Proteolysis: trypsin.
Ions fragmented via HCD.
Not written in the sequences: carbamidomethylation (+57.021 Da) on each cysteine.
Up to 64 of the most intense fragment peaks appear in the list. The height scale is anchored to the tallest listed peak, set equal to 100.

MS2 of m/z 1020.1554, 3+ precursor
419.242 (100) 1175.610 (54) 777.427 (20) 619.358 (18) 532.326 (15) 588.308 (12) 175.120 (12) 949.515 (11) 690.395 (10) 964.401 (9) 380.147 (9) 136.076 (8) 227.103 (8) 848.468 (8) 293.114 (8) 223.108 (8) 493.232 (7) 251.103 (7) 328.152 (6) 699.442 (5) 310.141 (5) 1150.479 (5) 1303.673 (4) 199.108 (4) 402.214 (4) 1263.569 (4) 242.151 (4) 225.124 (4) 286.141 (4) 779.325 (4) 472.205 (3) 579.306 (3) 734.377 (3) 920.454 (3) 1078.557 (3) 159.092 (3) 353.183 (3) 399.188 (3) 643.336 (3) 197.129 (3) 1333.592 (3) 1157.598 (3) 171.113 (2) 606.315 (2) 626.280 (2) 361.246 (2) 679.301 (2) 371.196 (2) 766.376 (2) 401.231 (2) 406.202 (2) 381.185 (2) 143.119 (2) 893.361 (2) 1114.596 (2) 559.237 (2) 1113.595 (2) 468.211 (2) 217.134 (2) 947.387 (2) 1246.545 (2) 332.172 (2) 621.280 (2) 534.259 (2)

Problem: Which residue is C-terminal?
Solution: Residue: arginine (R).

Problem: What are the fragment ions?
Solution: y(1) at 175.120 | y(3) at 419.242 | y(4) at 532.326 | y(5) at 619.358 | y(6) at 690.395 | y(7) at 777.427 | y(8) at 848.468 | y(9) at 949.515 | y(10) at 1078.557 | y(11) at 1175.610 | y(11) 2+ at 588.308 | y(12) at 1303.673 | b(2) at 171.113 | b(3) at 286.141 | b(5) at 472.205 | b(6) at 559.237 | b(8) at 779.325 | b(9) at 893.361 | b(10) at 964.401 | b(11) at 1150.479 | b(12) at 1263.569 | y(3)-H2O at 401.231 | y(3)-NH3 at 402.214 | y(11)-H2O at 1157.598 | y(11)-H2O 2+ at 579.306 | y(12)-H2O 2+ at 643.336 | b(12)-NH3 at 1246.545 | a(2) at 143.119 | internal PE-CO at 199.108 | internal SY-CO at 223.108 | internal PE at 227.103 | internal LQ at 242.151 | internal SY at 251.103 | internal YE at 293.114 | internal PET-H2O at 310.141 | internal PET at 328.152 | internal ELQ-H2O at 353.183 | internal ELQ at 371.196 | internal SYE at 380.147 | internal PETA at 399.188 | internal LSYE at 493.232 | internal YELQ at 534.259 | imm. Y at 136.076 | imm. W at 159.092

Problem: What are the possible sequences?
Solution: AVDADSGYNAWLSYELQPETASASIPFR (0.99)

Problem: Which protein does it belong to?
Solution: Protocadherin alpha-9 (PCDHA9, Q9Y5H5), residues 596 to 623.

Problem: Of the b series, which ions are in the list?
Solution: b2, b3, b5, b6, b8, b9, b10, b11 and b12.

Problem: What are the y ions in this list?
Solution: y1, y3, y4, y5, y6, y7, y8, y9, y10, y11 and y12.

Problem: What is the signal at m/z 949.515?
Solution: The annotation at m/z 949.515 is y(9), which stands for the last 9 residues (TASASIPFR), charge 1+.